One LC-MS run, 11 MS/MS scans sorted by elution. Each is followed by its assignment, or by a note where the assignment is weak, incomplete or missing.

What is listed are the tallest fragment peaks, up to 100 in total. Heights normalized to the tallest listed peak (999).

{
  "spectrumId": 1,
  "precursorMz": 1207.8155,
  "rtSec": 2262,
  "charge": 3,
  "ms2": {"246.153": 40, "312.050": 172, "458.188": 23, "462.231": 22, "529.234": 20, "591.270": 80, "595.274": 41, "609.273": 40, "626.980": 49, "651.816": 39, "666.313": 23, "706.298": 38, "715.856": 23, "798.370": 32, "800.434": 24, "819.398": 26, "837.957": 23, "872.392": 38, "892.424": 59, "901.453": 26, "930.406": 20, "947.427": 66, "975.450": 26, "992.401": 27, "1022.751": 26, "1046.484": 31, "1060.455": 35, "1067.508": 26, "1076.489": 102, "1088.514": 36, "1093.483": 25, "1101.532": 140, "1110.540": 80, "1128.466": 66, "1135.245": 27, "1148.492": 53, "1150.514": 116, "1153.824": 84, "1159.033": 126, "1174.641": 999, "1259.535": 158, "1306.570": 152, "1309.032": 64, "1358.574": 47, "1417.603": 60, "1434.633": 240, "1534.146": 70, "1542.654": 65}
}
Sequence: NIDDAS[Phospho]QM[Oxidation]DLFHRDSDDDQTEEQLDESEAR via the M+1 peak
Confidence: low
Other candidates: NIDDASQM[Oxidation]DLFHRDS[Phospho]DDDQTEEQLDESEAR via the M+1 peak [very low]
Too few site-determining ions to place the modification firmly.
Ion assignments for the first candidate: y12 (1434.633); y21-17^2 (1259.535); y11 (1306.570); y9 (1076.489); y5 (591.270); y8 (947.427); y12-17 (1417.603); y2 (246.153); y6 (706.298); y18-18^2 (1060.455); y7 (819.398); b4 (458.188); y4 (462.231); b5 (529.234); y8-17 (930.406)

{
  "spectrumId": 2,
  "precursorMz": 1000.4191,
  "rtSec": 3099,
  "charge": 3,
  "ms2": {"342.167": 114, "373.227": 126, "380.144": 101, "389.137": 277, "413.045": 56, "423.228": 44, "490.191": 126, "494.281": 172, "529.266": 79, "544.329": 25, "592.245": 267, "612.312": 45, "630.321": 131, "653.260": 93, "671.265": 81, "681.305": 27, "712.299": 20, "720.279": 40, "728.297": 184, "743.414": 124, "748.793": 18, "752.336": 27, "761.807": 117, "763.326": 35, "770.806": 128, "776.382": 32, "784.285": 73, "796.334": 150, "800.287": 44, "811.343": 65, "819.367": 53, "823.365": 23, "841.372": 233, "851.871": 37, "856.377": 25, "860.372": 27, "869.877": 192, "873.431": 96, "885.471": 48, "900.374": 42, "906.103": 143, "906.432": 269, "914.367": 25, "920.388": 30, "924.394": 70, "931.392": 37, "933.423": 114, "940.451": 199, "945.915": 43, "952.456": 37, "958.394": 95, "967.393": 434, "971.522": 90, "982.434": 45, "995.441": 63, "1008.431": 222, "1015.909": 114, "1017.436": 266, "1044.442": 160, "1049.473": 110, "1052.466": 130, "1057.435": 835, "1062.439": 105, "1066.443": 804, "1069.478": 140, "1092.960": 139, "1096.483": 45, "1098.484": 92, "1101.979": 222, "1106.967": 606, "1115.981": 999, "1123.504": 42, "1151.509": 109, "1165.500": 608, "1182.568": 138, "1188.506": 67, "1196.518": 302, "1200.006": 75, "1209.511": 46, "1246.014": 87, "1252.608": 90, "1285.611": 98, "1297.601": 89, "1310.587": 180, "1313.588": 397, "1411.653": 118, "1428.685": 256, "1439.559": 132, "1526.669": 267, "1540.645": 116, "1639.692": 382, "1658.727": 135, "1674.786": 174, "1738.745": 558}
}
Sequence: S[Phospho]TEEVDMKNINMDNDLEVLTSS[Phospho]PTR via the M+1 peak
Confidence: low
Other candidates: S[Phospho]TEEVDMKNINMDNDLEVLTS[Phospho]SPTR via the M+1 peak [very low]; ST[Phospho]EEVDMKNINMDNDLEVLTSS[Phospho]PTR via the M+1 peak [very low]
Too few site-determining ions to place the modification firmly.
Ion assignments for the first candidate: y14-18 (1639.692); y13 (1526.669); y13-98 (1428.685); y7 (841.372); y8 (940.451); y6 (728.297); y9 (1069.478); y10 (1182.568); y6-98 (630.321); y9-17 (1052.466); y7-98 (743.414); y12 (1411.653); y9-98 (971.522); y11 (1297.601); b11^2 (671.265); y5-98 (529.266); y7-18 (823.365)

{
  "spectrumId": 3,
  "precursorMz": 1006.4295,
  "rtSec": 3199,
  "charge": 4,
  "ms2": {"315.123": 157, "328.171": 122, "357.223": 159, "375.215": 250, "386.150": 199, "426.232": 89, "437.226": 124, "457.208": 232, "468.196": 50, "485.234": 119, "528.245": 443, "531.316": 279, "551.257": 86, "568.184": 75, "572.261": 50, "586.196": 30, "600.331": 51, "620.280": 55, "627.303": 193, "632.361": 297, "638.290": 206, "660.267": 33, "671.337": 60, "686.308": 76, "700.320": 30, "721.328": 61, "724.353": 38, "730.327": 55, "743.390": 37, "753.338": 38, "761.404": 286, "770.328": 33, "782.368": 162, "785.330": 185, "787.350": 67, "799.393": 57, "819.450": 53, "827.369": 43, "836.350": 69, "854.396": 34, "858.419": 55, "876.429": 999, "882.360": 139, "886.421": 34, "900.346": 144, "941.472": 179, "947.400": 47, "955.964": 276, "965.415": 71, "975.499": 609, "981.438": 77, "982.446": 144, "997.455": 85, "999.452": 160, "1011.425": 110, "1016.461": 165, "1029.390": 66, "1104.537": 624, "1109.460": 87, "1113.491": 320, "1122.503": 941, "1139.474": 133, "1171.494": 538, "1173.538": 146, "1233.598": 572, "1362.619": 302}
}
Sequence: VQGEAVSNIQENTQT[Phospho]PTVQEES[Phospho]EEEEVDETGVEVK via the M+2 peak
Confidence: very low
Other candidates: VQGEAVSNIQENT[Phospho]QTPTVQEES[Phospho]EEEEVDETGVEVK via the M+2 peak [very low]; VQGEAVSNIQENTQT[Phospho]PT[Phospho]VQEESEEEEVDETGVEVK via the M+2 peak [very low]; VQGEAVSNIQENT[Phospho]QTPT[Phospho]VQEESEEEEVDETGVEVK via the M+2 peak [very low]
Too few site-determining ions to place the modification firmly.
Ion assignments for the first candidate: y8 (876.429); y20-98^2 (1122.503); y10 (1104.537); y9 (975.499); y11 (1233.598); y20^2 (1171.494); y12 (1362.619); y6 (632.361); y7 (761.404); y5 (531.316); b5 (485.234); int PTVQ (426.232); precursor-98^4 (981.438); b7 (671.337); y8-18 (858.419); y7-18 (743.390)

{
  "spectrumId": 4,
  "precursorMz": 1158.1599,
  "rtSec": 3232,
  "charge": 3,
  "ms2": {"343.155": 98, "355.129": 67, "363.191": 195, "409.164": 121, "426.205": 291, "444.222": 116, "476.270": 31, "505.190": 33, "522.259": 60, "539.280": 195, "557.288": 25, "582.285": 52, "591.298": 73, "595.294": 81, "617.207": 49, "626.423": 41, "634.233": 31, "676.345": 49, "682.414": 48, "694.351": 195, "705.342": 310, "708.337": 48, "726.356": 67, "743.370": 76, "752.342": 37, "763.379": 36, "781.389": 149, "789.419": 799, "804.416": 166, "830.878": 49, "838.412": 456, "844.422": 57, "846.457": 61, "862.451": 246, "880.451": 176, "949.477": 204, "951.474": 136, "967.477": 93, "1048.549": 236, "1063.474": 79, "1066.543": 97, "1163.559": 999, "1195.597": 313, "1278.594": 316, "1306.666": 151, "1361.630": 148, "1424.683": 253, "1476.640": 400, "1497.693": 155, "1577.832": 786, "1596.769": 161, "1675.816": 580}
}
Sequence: SVVGHDVSVSVETQGDDWDT[Phospho]DPDFVNDISEK via the M+1 peak
Confidence: high
Other candidates: none found
Theoretical neutral mass: 3470.4675 Da
Ion assignments: y10 (1163.559); y13-98 (1476.640); y11 (1278.594); b12 (1195.597); y6 (705.342); b14 (1424.683); b9-18 (862.451); b11-18 (1048.549); b10-18 (949.477); b7 (694.351); y3 (363.191); b9 (880.451); y7 (804.416); b16 (1596.769); b8 (781.389); y12-98 (1361.630); y8 (951.474); b11 (1066.543); b10 (967.477); b6 (595.294); y5 (591.298); y10^2 (582.285); b7-18 (676.345); b8-18 (763.379); y4 (476.270)

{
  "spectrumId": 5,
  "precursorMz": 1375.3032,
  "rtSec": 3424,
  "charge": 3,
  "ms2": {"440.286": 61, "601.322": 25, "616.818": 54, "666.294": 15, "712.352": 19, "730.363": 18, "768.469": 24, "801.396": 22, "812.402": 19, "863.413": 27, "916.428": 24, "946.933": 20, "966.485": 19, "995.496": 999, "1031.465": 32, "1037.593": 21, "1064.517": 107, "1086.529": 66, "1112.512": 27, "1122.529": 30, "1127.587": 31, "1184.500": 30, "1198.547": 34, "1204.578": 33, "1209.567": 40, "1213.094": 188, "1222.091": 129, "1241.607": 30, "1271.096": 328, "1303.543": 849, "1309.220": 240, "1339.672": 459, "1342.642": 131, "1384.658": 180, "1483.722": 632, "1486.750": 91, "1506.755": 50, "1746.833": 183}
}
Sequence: SVVSDLEADDVKGS[Phospho]VPLSSS[Phospho]PPATHFPDETEITNPVPK via the M+2 peak
Confidence: low
Other candidates: SVVSDLEADDVKGS[Phospho]VPLS[Phospho]SSPPATHFPDETEITNPVPK via the M+2 peak [very low]; SVVSDLEADDVKGS[Phospho]VPLSS[Phospho]SPPATHFPDETEITNPVPK via the M+2 peak [very low]
Too few site-determining ions to place the modification firmly.
Ion assignments for the first candidate: y18^2 (995.496); b15-98 (1483.722); y12 (1339.672); y23^2 (1271.096); b14-98 (1384.658); y23-98^2 (1222.091); y13 (1486.750); y4 (440.286); b10 (1031.465); y10 (1127.587); b12-17 (1241.607); y20^2 (1122.529); b11-18 (1112.512); b6 (601.322); y7 (768.469); b9 (916.428); b8 (801.396); y14^2 (812.402); b7-18 (712.352); b7 (730.363)

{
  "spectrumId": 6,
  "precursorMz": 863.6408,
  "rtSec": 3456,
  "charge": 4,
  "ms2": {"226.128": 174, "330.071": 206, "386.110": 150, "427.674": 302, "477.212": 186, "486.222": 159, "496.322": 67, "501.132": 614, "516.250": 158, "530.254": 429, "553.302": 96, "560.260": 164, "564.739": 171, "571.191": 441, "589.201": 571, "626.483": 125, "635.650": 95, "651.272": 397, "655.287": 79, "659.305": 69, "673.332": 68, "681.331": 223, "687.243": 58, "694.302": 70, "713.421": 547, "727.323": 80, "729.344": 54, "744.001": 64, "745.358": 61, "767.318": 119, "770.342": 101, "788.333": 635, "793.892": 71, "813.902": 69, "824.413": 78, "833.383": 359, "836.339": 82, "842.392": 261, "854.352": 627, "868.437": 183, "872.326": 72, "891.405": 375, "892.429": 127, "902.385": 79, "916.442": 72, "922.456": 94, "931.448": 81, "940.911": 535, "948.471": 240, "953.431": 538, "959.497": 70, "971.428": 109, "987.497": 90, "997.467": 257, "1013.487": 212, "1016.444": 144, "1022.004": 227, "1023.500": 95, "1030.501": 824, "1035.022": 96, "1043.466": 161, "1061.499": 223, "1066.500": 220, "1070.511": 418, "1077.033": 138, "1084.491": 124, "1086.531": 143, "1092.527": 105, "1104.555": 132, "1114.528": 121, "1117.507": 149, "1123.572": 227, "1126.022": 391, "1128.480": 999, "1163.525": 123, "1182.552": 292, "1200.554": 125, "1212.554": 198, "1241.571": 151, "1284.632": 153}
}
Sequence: QC[Carbamidomethyl]NDAPVSVLQEDIVGSLKST[Phospho]PENHPET[Phospho]PK via the M+2 peak
Confidence: low
Other candidates: QC[Carbamidomethyl]NDAPVSVLQEDIVGS[Phospho]LKSTPENHPET[Phospho]PK via the M+2 peak [very low]; QC[Carbamidomethyl]NDAPVSVLQEDIVGSLKS[Phospho]TPENHPET[Phospho]PK via the M+2 peak [very low]
Too few site-determining ions to place the modification firmly.
Ion assignments for the first candidate: y9 (1128.480); y9-98 (1030.501); y6 (788.333); b8-18 (854.352); b4-17 (501.132); b5 (589.201); b9-18 (953.431); y16^2 (940.911); b5-18 (571.191); y19-98^2 (1070.511); y5 (651.272); y15-98^2 (842.392); y17^2 (997.467); y17-98^2 (948.471); b10-18 (1066.500); b11 (1212.554); y9^2 (564.739); int LQED (486.222); b3-17 (386.110); b10 (1084.491); b7-18 (767.318); b9 (971.428); y5-98 (553.302); y7 (902.385)

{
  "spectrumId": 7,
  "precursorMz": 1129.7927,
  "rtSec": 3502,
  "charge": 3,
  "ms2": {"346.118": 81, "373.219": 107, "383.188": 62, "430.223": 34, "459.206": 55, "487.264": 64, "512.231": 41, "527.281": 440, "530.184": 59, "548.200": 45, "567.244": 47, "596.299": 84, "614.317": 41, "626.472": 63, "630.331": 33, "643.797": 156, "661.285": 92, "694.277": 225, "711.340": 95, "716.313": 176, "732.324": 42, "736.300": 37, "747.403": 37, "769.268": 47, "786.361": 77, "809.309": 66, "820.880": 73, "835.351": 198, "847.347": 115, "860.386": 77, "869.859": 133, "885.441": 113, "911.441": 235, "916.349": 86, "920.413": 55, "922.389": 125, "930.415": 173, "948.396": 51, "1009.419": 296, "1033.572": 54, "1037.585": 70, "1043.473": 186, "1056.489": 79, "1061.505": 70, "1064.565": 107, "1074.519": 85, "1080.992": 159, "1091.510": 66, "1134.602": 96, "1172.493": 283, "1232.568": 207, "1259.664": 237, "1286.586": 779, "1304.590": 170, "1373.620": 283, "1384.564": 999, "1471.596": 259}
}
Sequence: ALSEEM[Oxidation]ADTLEEGSAS[Phospho]PTSPDYSLDS[Phospho]PGPEK via the M+1 peak
Confidence: moderate
Other candidates: ALS[Phospho]EEM[Oxidation]ADTLEEGSASPTSPDYSLDS[Phospho]PGPEK via the M+1 peak [very low]
Too few site-determining ions to place the modification firmly.
Ion assignments for the first candidate: y12 (1384.564); y12-98 (1286.586); y5 (527.281); y9 (1009.419); y10 (1172.493); y13-98 (1373.620); y13 (1471.596); y9-98 (911.441); y6 (694.277); y15^2 (835.351); y12-98^2 (643.797); y16-98^2 (869.859); y8 (922.389); int PTSPDY (661.285); y6-98 (596.299); y15-98^2 (786.361); y7 (809.309); b4-18 (383.188); int LSEE (459.206); b5-18 (512.231); y13^2 (736.300)

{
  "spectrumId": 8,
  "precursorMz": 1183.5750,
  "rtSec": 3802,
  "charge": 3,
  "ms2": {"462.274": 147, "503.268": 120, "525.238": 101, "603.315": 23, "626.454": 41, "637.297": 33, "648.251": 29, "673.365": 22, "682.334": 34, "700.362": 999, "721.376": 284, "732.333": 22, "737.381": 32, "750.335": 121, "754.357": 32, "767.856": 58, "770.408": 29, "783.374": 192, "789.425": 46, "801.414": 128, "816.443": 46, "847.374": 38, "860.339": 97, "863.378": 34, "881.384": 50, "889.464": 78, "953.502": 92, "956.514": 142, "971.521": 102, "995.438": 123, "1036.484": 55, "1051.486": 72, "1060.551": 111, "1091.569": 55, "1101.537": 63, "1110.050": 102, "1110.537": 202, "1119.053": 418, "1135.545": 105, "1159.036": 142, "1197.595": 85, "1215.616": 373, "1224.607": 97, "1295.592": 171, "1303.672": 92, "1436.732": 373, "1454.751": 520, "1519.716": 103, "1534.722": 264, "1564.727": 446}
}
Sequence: GAMPPAPVPAGTPAPPGPATM[Oxidation]MPDGTLGLT[Phospho]PPTTER via the M+1 peak
Confidence: very low
Other candidates: GAMPPAPVPAGTPAPPGPATMM[Oxidation]PDGT[Phospho]LGLTPPTTER via the M+1 peak [very low]; GAMPPAPVPAGTPAPPGPATM[Oxidation]MPDGT[Phospho]LGLTPPTTER via the M+1 peak [very low]
Too few site-determining ions to place the modification firmly.
Ion assignments for the first candidate: y6 (700.362); b14 (1215.616); y14-98 (1436.732); b8 (721.376); y14 (1534.722); int PPAPV (462.274); y9-98 (953.502); b14-18 (1197.595); b10 (889.464); y9 (1051.486); y14^2 (767.856); y7 (881.384); y7-18 (863.378); y5 (603.315)

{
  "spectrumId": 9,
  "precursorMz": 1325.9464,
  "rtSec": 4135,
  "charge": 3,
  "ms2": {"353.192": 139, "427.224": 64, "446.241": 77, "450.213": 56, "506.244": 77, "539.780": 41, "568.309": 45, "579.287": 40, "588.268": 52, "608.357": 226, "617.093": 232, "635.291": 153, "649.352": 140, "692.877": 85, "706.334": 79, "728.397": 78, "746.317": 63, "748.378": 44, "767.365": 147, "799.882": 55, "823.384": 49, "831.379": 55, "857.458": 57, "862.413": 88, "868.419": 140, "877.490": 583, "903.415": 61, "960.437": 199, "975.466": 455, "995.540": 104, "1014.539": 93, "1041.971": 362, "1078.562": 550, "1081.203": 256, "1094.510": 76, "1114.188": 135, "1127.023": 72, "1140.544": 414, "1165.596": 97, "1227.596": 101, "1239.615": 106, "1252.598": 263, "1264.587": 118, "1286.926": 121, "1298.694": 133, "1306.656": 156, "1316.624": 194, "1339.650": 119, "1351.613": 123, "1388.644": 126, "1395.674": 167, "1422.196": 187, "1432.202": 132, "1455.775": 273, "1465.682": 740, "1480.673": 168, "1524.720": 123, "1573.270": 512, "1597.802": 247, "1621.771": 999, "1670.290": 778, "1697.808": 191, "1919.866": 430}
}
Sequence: LNLS[Phospho]PSQYINEENLPVYPDEINSSDSINIETEEK via the M+2 peak
Confidence: low
Other candidates: LNLSPSQY[Phospho]INEENLPVYPDEINSSDSINIETEEK via the M+2 peak [very low]; LNLSPS[Phospho]QYINEENLPVYPDEINSSDSINIETEEK via the M+2 peak [very low]
Too few site-determining ions to place the modification firmly.
Ion assignments for the first candidate: y17 (1919.866); y18^2 (1041.971); y17^2 (960.437); y5 (635.291); y12 (1351.613); y11 (1264.587); y7 (862.413); y4 (506.244); y6 (748.378)

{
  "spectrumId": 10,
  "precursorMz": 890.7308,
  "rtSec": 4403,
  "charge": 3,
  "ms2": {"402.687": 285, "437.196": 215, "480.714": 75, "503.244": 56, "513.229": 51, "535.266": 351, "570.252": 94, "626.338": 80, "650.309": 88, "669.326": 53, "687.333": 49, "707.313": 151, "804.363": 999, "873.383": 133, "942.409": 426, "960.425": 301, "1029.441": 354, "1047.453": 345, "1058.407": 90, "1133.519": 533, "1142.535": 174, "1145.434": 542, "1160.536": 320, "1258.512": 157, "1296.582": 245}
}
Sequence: SESGGLGVSM[Oxidation]VEYVLSSS[Phospho]PGDSC[Carbamidomethyl]LR via the M+1 peak
Confidence: high
Other candidates: none found
Theoretical neutral mass: 2668.1398 Da
Ion assignments: y7 (804.363); y10 (1145.434); y4 (535.266); y10-98 (1047.453); y11-98 (1160.536); y9-98 (960.425); y7^2 (402.687); y8-98^2 (437.196); y11 (1258.512); y6 (707.313); y8-98 (873.383); b7-18 (570.252); y9 (1058.407); y9-98^2 (480.714); b8-18 (669.326); b6-18 (513.229); b8 (687.333)

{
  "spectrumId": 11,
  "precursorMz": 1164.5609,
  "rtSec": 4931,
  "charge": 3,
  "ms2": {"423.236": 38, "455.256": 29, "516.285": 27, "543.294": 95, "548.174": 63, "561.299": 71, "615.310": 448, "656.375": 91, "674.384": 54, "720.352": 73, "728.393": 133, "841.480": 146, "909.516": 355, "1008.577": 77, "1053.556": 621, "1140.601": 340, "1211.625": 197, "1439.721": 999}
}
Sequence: NSVLFLPVDPEDSPLGSST[Phospho]PM[Oxidation]ASPDLLPEDVR via the M+1 peak
Confidence: very low
Other candidates: NSVLFLPVDPEDS[Phospho]PLGSSTPM[Oxidation]ASPDLLPEDVR via the M+1 peak [very low]; NSVLFLPVDPEDSPLGSS[Phospho]TPM[Oxidation]ASPDLLPEDVR via the M+1 peak [very low]; NSVLFLP[Oxidation]VDPEDS[Phospho]PLGSSTPMASPDLLPEDVR via the M+1 peak [very low]
Too few site-determining ions to place the modification firmly.
Ion assignments for the first candidate: y9 (1053.556); y5 (615.310); y10 (1140.601); b11 (1211.625); y7 (841.480); y6 (728.393); b5-18 (543.294); b6-18 (656.375); b5 (561.299); b6 (674.384)

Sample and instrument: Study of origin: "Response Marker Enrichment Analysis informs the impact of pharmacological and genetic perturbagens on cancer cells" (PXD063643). Sample: Homo sapiens. Experimental condition: strain: P31/FUJ; material: acute myeloid leukaemia cell line cells; health: acute myeloid leukaemia; treatment: cytarabine; dose: 2 µM; time: 24 h; extract: phosphopeptide enrichment (TiO2). Protease used: trypsin. MS used: Q Exactive.